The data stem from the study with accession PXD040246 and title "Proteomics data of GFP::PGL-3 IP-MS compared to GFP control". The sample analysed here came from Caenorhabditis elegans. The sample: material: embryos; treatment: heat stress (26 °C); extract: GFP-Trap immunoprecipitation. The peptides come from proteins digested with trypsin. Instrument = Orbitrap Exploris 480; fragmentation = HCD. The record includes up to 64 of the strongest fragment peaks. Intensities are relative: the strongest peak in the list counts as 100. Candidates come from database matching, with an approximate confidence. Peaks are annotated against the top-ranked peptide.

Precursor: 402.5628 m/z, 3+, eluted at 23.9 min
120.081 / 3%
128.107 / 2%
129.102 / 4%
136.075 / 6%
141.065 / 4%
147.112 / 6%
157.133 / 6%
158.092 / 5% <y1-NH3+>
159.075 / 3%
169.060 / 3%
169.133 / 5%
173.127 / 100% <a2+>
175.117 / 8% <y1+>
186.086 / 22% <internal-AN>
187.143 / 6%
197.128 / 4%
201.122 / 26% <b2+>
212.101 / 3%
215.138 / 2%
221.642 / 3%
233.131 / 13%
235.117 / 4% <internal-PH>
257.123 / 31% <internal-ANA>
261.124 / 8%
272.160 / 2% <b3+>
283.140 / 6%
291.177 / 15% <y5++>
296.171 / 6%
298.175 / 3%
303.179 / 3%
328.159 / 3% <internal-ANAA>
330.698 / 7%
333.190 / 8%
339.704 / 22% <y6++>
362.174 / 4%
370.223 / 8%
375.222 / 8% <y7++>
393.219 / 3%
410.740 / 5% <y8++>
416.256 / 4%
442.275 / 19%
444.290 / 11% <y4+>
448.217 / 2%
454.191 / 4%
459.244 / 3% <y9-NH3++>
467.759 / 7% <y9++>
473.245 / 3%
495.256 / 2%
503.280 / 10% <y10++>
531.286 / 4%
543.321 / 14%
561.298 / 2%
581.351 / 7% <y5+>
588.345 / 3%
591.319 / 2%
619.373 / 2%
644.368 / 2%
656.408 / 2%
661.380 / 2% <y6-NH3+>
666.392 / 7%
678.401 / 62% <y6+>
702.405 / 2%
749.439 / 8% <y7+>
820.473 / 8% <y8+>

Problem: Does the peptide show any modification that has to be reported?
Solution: No.

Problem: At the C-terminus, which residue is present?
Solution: Arginine, R.

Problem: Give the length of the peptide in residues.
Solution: Residue count: 12.

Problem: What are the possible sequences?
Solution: SLANAAPHGVLR, probability 99%

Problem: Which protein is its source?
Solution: PX domain-containing protein (rskd-1, Q20821), residues 729 to 740.

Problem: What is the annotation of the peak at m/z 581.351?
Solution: Ion y5+ is the peak at m/z 581.351: the last 5 residues (HGVLR), charge 1+.

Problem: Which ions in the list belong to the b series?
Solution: b2 and b3.